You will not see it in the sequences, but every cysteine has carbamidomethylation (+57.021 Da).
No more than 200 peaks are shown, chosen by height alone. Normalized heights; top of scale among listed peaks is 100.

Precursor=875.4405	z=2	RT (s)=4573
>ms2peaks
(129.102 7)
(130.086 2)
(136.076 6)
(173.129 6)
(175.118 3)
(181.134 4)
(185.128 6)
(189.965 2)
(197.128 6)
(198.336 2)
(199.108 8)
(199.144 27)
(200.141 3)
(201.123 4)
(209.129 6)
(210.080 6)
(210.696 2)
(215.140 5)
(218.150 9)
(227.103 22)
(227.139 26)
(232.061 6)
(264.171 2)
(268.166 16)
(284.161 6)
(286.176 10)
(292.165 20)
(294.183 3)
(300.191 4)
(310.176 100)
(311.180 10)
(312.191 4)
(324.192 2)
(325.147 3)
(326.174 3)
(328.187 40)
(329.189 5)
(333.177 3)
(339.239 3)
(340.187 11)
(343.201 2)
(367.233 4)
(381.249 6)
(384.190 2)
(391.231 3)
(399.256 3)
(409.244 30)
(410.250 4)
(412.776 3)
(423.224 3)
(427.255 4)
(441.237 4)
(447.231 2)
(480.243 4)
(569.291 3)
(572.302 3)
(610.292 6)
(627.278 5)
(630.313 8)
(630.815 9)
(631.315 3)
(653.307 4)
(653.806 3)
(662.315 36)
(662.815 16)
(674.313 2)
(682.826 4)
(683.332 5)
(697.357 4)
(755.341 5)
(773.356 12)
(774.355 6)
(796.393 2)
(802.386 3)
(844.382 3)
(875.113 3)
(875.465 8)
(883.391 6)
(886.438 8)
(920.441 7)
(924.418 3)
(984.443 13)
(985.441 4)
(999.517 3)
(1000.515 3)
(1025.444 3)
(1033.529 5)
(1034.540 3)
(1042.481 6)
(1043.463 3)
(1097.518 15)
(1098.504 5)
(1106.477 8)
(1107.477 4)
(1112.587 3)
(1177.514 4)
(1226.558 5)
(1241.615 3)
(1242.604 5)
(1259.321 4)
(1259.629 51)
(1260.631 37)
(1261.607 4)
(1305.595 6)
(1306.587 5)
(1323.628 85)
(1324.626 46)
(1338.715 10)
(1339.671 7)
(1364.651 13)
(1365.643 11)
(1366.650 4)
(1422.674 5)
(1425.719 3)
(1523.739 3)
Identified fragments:
mz,ion
218.150,y2
333.177,y3
480.243,y4
627.278,y5
755.341,y6
883.391,y7
984.443,y8
1097.518,y9
1226.558,y10
1323.628,y11
662.315,y11²⁺
1422.674,y12
1523.739,y13
227.139,b2
328.187,b3
427.255,b4
129.102,y1-H2O
130.086,y1-NH3
200.141,y2-H2O
201.123,y2-NH3
920.441,y8-CH4SO
1033.529,y9-CH4SO
1259.629,y11-CH4SO
630.313,y11-CH4SO²⁺
653.307,y11-H2O²⁺
209.129,b2-H2O
310.176,b3-H2O
409.244,b4-H2O
199.144,a2
300.191,a3
197.128,internal VP
199.108,internal PE-CO
215.140,internal LT
227.103,internal PE
326.174,internal VPE
340.187,internal PEL
441.237,internal PELT
569.291,internal PELTQ
311.180,b3-H2O+i
329.189,b3+i
410.250,b4-H2O+i
630.815,y11-CH4SO²⁺+i
631.315,y11-CH4SO²⁺+2i
653.806,y11-H2O²⁺+i
662.815,y11²⁺+i
985.441,y8+i
1034.540,y9-CH4SO+i
1260.631,y11-CH4SO+i
1324.626,y11+i
Interpretation: [Acetyl]-ALTVPELTQQM[Oxidation]FDAK 0.85
Formula: C77H124N18O26S
Error: +0.5 ppm
Bonds covered: 12 of 14
Neutral mass: 1748.866 Da
Residues the ladder does not order: A1-L2, A14-K15

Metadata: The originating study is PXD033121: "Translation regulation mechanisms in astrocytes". Sample: Mus musculus. Protein digestion was performed with trypsin. How were the spectra acquired? On Q Exactive HF, using HCD.